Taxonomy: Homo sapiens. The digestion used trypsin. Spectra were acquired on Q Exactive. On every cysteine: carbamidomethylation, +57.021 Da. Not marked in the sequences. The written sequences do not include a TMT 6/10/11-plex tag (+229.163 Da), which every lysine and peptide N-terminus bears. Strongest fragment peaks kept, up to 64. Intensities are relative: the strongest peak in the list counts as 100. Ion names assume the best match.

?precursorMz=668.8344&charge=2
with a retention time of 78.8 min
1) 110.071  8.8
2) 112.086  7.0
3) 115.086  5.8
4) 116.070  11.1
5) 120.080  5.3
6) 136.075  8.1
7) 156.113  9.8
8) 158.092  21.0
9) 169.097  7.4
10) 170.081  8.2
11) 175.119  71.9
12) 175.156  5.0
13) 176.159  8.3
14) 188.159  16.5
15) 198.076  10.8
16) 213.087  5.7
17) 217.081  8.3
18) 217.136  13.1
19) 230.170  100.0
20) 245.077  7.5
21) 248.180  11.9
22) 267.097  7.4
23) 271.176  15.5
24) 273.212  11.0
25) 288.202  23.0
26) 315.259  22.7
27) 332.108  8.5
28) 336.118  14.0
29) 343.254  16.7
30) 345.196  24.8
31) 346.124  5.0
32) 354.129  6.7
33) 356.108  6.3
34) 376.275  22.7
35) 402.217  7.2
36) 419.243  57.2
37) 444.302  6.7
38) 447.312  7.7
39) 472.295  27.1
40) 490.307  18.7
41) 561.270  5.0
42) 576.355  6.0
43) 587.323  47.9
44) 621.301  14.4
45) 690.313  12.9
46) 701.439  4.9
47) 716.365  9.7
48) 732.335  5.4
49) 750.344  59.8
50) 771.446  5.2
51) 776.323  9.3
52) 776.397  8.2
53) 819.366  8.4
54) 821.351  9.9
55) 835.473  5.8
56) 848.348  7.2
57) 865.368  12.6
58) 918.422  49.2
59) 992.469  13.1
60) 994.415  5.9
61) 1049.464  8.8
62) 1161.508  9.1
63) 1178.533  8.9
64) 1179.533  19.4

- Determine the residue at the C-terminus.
  That is arginine (R).

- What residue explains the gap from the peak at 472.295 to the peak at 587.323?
  The distance between the peaks is 115.028, which fits the residue mass of asparagine (N) with deamidation, 115.027.

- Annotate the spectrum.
  175.119  y1 +R
288.202  y2 +I
419.243  y3 +M
621.301  y5 +SD
750.344  y6 +E
865.368  y7 +N[Deamidated]
994.415  y8 +E
343.254  b1 +I
472.295  b2 +E
587.323  b3 +N[Deamidated]
716.365  b4 +E
918.422  b6 +SD
1049.464  b7 +M
158.092  y1-NH3
271.176  y2-NH3
402.217  y3-NH3
732.335  y6-H2O
848.348  y7-NH3
315.259  a1
444.302  a2
217.081  int ES
245.077  int EN[Deamidated]
332.108  int N[Deamidated]ES
112.086  imm R-NH3
230.170  whole tag

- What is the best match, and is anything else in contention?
  IEN[Deamidated]ESDMIR (prob. 99%)

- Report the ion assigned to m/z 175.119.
  Peak at m/z 175.119, assigned y1: the last residue (R), charge 1+.